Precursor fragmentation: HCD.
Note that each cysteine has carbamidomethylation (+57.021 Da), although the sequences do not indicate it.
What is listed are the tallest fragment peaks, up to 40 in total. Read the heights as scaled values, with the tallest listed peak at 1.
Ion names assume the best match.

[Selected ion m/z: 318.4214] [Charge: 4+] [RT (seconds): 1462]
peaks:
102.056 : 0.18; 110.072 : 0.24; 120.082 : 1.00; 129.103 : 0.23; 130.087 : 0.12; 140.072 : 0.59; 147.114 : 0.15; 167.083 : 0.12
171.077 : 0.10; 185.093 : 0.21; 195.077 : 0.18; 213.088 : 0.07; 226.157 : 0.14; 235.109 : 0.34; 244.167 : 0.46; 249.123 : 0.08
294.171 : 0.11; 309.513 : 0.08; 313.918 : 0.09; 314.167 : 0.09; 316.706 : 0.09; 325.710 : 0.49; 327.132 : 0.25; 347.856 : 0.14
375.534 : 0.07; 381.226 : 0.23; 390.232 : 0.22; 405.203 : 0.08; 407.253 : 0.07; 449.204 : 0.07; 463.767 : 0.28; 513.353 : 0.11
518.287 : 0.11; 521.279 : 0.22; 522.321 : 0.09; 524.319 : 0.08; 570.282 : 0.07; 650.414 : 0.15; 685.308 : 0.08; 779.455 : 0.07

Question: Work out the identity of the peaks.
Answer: 102.056 -> imm E, 110.072 -> imm H, 120.082 -> imm F, 129.103 -> y1-H2O, 130.087 -> y1-NH3, 147.114 -> y1, 213.088 -> b2-NH3, 226.157 -> y2-H2O, 244.167 -> y2, 294.171 -> internal HR, 309.513 -> y7^3+, 313.918 -> precursor-H2O^4+, 314.167 -> precursor-NH3^4+, 325.710 -> y5^2+, 327.132 -> b3-H2O, 347.856 -> y8^3+, 381.226 -> y6-H2O^2+, 390.232 -> y6^2+, 407.253 -> internal HRI, 463.767 -> y7^2+, 513.353 -> y4, 521.279 -> y8^2+, 570.282 -> internal FEHR, 650.414 -> y5, 779.455 -> y6

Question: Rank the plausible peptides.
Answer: QTDFEHRIPK
Conf.: confident, 99%
Other possibilities: none

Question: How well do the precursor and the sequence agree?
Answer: Against the calculated m/z of 318.4189, the error is +7.8 ppm.

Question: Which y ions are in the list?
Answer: y1, y2, y4, y5, y6, y7 and y8.